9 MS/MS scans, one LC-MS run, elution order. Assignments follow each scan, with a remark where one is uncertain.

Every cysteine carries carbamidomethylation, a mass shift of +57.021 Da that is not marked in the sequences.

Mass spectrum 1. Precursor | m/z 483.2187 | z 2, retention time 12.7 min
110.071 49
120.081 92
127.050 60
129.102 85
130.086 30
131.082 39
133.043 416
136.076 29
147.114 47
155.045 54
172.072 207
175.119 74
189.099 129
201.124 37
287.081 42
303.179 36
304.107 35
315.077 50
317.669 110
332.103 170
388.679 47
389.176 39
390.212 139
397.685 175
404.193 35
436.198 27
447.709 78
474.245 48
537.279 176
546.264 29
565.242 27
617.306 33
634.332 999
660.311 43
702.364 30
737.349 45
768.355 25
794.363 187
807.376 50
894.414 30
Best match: GNCPFSQR 99%
Modified residues: only the fixed ones; Monoisotopic mass: 964.4185 Da; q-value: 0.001; Observed mass: 964.423 Da; Cleavage: one end was not made by the enzyme
Fragment assignments: 120.081 = F immonium; 133.043 = C(cam) immonium; 155.045 = b2-NH3; 172.072 = b2; 175.119 = y1; 303.179 = y2; 304.107 = a3; 315.077 = b3-NH3; 317.669 = y5^2+; 332.103 = b3; 388.679 = y6-H2O^2+; 389.176 = y6-NH3^2+; 390.212 = y3; 397.685 = y6^2+; 537.279 = y4; 617.306 = y5-NH3; 634.332 = y5; 794.363 = y6

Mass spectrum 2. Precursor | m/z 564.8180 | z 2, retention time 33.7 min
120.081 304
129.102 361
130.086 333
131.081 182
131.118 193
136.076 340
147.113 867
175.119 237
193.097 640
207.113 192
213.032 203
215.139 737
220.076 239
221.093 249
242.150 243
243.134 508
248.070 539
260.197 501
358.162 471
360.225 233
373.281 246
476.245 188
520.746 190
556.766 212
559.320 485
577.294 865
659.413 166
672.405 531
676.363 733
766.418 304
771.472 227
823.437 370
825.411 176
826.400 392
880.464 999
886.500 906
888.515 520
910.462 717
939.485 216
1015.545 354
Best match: IEDVIAQGVGK 99%
Modified residues: none; Monoisotopic mass: 1127.6186 Da; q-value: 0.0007; Observed mass: 1127.621 Da; Cleavage: one end was not made by the enzyme
Fragment assignments: 129.102 = y1-H2O; 130.086 = y1-NH3; 147.113 = y1; 215.139 = a2; 243.134 = b2; 358.162 = b3; 360.225 = y4; 559.320 = y6; 672.405 = y7; 771.472 = y8; 886.500 = y9; 1015.545 = y10

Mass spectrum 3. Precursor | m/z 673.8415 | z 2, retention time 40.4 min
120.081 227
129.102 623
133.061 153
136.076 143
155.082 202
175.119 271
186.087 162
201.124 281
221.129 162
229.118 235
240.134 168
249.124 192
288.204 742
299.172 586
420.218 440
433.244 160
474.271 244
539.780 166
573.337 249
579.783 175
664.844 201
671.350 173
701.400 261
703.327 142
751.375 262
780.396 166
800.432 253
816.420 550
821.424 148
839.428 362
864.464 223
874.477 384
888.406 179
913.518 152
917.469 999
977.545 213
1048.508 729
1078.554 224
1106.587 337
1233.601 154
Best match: LGQMTDQVADLR 99%
Modified residues: none; Monoisotopic mass: 1345.6660 Da; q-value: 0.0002; Organism: Mus musculus; Observed mass: 1345.668 Da; Cleavage: one end was not made by the enzyme
Fragment assignments: 175.119 = y1; 186.087 = GQ internal; 201.124 = DL-CO internal; 229.118 = DL internal; 288.204 = y2; 299.172 = b3; 474.271 = y4; 573.337 = y5; 579.783 = y10-H2O^2+; 664.844 = parent-H2O^2+; 701.400 = y6; 816.420 = y7; 917.469 = y8; 1048.508 = y9; 1233.601 = y11

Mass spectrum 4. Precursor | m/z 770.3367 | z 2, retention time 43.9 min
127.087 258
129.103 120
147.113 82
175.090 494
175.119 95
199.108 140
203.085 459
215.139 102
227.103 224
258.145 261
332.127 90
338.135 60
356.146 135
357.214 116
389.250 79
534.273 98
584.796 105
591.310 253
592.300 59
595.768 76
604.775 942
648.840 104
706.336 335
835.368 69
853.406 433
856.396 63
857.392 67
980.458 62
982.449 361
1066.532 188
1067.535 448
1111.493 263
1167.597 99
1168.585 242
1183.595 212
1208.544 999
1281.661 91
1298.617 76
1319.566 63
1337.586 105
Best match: AMEPEEFDSDTLR 99%
Modified residues: none; Monoisotopic mass: 1538.6559 Da; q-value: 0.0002; Organism: Mus musculus; Observed mass: 1538.659 Da; Cleavage: one end was not made by the enzyme
Fragment assignments: 175.090 = a2; 175.119 = y1; 199.108 = EP-CO internal; 203.085 = b2; 215.139 = TL internal; 227.103 = EP internal; 332.127 = b3; 338.135 = EPE-H2O internal; 356.146 = EPE internal; 389.250 = y3; 591.310 = y5; 595.768 = y10-H2O^2+; 604.775 = y10^2+; 706.336 = y6; 853.406 = y7; 982.449 = y8; 1111.493 = y9; 1208.544 = y10; 1319.566 = y11-H2O; 1337.586 = y11

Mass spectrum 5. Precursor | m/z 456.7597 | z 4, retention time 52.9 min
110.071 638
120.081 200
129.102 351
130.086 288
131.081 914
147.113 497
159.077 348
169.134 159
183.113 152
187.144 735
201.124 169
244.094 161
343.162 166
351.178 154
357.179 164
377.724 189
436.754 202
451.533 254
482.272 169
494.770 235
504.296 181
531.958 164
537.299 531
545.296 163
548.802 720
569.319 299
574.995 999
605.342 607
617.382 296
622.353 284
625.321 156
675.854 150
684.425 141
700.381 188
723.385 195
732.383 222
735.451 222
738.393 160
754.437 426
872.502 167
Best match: TLRPDQQLHIFNTLK 99%
Modified residues: none; Monoisotopic mass: 1823.0054 Da; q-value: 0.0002; Organism: Mus musculus; Observed mass: 1823.010 Da; Cleavage: one end was not made by the enzyme
Fragment assignments: 110.071 = H immonium; 120.081 = F immonium; 129.102 = y1-H2O; 130.086 = y1-NH3; 147.113 = y1; 187.144 = a2; 244.094 = DQ internal; 436.754 = y7^2+; 482.272 = LRPD internal; 537.299 = y13^3+; 545.296 = b9^2+; 574.995 = y14^3+; 622.353 = y5; 723.385 = b12-H2O^2+; 732.383 = b12^2+; 735.451 = y6; 872.502 = y7

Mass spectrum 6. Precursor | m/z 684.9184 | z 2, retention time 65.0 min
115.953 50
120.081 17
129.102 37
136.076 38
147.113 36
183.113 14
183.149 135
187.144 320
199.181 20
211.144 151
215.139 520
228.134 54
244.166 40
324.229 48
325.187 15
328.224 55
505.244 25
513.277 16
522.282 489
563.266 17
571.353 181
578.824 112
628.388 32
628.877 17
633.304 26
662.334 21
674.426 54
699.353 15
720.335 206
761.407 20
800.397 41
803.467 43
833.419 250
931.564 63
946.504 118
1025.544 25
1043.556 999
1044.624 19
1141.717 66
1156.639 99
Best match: LNPLKEPLGFIK 90%
Modified residues: none; Monoisotopic mass: 1367.8177 Da; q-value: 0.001; Organism: Mus musculus; Observed mass: 1367.822 Da; Cleavage: one end was not made by the enzyme
Fragment assignments: 120.081 = F immonium; 129.102 = y1-H2O; 147.113 = y1; 228.134 = b2; 325.187 = b3; 571.353 = y10^2+; 674.426 = y6; 803.467 = y7; 931.564 = y8

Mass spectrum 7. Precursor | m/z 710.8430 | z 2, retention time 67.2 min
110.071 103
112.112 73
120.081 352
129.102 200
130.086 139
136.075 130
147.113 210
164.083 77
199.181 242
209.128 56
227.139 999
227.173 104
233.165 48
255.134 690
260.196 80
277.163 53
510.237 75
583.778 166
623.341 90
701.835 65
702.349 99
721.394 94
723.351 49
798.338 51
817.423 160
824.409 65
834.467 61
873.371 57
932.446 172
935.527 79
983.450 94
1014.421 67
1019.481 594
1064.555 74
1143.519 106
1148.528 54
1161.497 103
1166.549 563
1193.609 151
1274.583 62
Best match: (+26)-DLFSDGHSEFLK 70%
Observed mass: 1419.671 Da
Fragment assignments: 110.071 = H immonium; 120.081 = F immonium; 129.102 = y1-H2O; 130.086 = y1-NH3; 147.113 = y1; 227.139 = a2; 255.134 = b2; 260.196 = y2; 510.237 = y9^2+; 583.778 = y10^2+; 623.341 = y5; 701.835 = parent-H2O^2+; 798.338 = b7; 817.423 = y7; 932.446 = y8; 1014.421 = b9; 1019.481 = y9; 1148.528 = y10-H2O; 1161.497 = b10; 1166.549 = y10; 1274.583 = b11

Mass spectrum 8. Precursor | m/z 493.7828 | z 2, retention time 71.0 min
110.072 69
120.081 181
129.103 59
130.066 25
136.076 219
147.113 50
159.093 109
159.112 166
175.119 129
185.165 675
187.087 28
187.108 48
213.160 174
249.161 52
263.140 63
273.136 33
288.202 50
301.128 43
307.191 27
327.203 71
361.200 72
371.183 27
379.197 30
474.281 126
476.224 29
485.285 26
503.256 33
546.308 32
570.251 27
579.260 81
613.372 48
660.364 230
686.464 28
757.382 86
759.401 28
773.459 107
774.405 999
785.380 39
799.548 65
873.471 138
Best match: LVNWIWR 99%
Modified residues: none; Monoisotopic mass: 985.5498 Da; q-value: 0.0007; Organism: Mus musculus; Observed mass: 985.551 Da; Cleavage: one end was not made by the enzyme
Fragment assignments: 159.093 = W immonium; 175.119 = y1; 185.165 = a2; 213.160 = b2; 273.136 = NW-CO internal; 301.128 = NW internal; 327.203 = b3; 361.200 = y2; 379.197 = y5-NH3^2+; 474.281 = y3; 660.364 = y4; 757.382 = y5-NH3; 774.405 = y5; 873.471 = y6

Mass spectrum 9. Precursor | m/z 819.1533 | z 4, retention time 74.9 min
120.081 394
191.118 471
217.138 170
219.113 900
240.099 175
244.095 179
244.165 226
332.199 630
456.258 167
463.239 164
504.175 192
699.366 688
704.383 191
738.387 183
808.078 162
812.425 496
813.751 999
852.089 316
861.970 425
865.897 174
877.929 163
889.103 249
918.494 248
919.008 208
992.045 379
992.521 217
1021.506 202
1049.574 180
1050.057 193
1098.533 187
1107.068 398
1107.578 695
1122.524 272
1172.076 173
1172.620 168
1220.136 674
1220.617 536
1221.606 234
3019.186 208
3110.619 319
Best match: AFLMEQDPEN(deam)DFLVTSHIHLHVPEGATPK 75%
Observed mass: 3272.584 Da
Fragment assignments: 120.081 = F immonium; 191.118 = a2; 219.113 = b2; 244.095 = QD internal; 244.165 = y2; 332.199 = b3; 463.239 = b4; 504.175 = MEQD internal; 699.366 = y7; 738.387 = y20^3+; 812.425 = y15^2+; 813.751 = y22^3+; 852.089 = y23^3+; 861.970 = y16^2+; 918.494 = y17^2+; 992.045 = y18^2+; 1049.574 = y19^2+; 1107.068 = y20^2+; 1107.578 = y20^2+ M+1; 1220.136 = y22^2+

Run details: Biological source: Mus musculus. Enzymatic digestion was performed using trypsin. These are HCD spectra acquired on Orbitrap Exploris 480.